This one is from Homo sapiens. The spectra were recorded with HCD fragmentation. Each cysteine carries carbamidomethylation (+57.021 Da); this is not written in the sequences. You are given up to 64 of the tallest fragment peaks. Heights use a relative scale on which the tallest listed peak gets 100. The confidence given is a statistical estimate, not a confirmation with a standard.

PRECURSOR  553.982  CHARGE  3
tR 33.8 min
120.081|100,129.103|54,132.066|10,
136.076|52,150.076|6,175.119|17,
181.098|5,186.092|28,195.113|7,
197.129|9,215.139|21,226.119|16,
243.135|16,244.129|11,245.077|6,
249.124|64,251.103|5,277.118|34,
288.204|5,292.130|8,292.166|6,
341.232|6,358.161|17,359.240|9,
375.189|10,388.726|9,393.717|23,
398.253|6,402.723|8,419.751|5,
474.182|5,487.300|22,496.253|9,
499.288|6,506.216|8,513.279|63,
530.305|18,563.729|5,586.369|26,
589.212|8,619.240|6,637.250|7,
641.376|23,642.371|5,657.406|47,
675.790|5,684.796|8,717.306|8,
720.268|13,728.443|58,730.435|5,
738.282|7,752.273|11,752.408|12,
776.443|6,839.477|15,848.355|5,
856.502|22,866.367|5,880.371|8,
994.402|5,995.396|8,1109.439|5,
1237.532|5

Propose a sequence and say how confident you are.
* RLAGDKYQAAVQALR: 99%

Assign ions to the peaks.
b5 = 513.28, y7 = 728.44, Y immonium = 136.08, y6 = 657.41, y5 = 586.37, b7-H2O(2+) = 393.72, b6 = 641.38, y8 = 856.50, y4 = 487.30, y1 = 175.12, y8-NH3 = 839.48, int. DK = 244.13, b5-NH3 = 496.25, y3 = 359.24, b7(2+) = 402.72, int. YQ = 292.13, int. KY = 292.17, b4 = 398.25, b3 = 341.23, y2 = 288.20

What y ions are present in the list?
y1, y2, y3, y4, y5, y6, y7 and y8.

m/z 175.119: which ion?
Identity of m/z 175.119: y1 - the last residue (R), charge 1+.

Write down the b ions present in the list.
b3, b4, b5, b6 and b7.